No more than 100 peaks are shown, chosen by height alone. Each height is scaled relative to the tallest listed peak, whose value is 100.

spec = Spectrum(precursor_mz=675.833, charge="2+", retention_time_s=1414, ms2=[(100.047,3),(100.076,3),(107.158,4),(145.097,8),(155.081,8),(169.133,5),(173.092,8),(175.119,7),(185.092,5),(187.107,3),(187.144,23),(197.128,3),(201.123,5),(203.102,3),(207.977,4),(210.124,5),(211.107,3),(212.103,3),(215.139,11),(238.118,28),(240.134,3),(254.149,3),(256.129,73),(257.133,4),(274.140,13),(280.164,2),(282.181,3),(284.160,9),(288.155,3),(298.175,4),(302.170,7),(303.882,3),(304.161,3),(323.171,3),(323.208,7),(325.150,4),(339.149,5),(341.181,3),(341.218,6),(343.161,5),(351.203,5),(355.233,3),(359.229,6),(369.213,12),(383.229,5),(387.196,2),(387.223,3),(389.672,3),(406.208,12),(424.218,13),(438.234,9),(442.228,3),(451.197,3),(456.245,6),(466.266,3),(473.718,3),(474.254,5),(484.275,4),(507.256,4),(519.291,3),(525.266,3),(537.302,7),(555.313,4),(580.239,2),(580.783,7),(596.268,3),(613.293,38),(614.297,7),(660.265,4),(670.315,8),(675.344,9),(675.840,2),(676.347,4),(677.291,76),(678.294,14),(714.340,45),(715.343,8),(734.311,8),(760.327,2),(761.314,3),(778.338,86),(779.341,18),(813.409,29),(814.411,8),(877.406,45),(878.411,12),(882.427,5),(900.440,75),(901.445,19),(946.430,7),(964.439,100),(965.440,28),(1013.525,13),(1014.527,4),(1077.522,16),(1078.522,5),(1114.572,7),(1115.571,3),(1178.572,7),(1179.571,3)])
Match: ATTLSVTPEM(ox)ER 99%
Mods: oxidation on M10 | Theoretical neutral mass: 1349.6497 Da | Share of listed intensity explained: 74% | Bond coverage: 9 of 11 | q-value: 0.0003 | Protein's organism: Homo sapiens | Precursor neutral mass: 1349.651 Da | Residues the ladder does not order: A1-T2, T7-P8
Explained peaks: a2 (145.10) | b2-H2O (155.08) | b2 (173.09) | y1 (175.12) | int TT-H2O (185.09) | int SV (187.11) | int TL-CO (187.14) | int TL-H2O (197.13) | int LS (201.12) | int TT (203.10) | int TL (215.14) | b3-H2O (256.13) | b3-H2O M+1 (257.13) | b3 (274.14) | int VTP-H2O (280.16) | int TLS-H2O (284.16) | int SVT (288.16) | int VTP (298.18) | int TLS (302.17) | y2 (304.16) | a4 (359.23) | b4-H2O (369.21) | y3-CH4SO (387.20) | b4 (387.22) | y6++ (389.67) | y3 (451.20) | b5-H2O (456.25) | y8-H2O++ (473.72) | b5 (474.25) | b6-H2O (555.31) | y4 (580.24) | y10-H2O++ (580.78) | y5-CH4SO (613.29) | y5-CH4SO M+1 (614.30) | y5-NH3 (660.27) | y6-CH4SO (714.34) | y6-CH4SO M+1 (715.34) | y6-H2O (760.33) | y6-NH3 (761.31) | y6 (778.34) | y6 M+1 (779.34) | y7-CH4SO (813.41) | y7-CH4SO M+1 (814.41) | y7 (877.41) | y7 M+1 (878.41) | y8-CH4SO (900.44) | y8-CH4SO M+1 (901.45) | y8-H2O (946.43) | y8 (964.44) | y8 M+1 (965.44) | y9-CH4SO (1013.53) | y9-CH4SO M+1 (1014.53) | y9 (1077.52) | y9 M+1 (1078.52) | y10-CH4SO (1114.57) | y10-CH4SO M+1 (1115.57) | y10 (1178.57) | y10 M+1 (1179.57)

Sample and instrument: In terms of species, the sample is from Homo sapiens. Conditions of this sample: material: right atrium biopsy; clinical group: mitral valve regurgitation; fraction: 10. Protein digestion was performed with trypsin. Acquired on Q Exactive with HCD.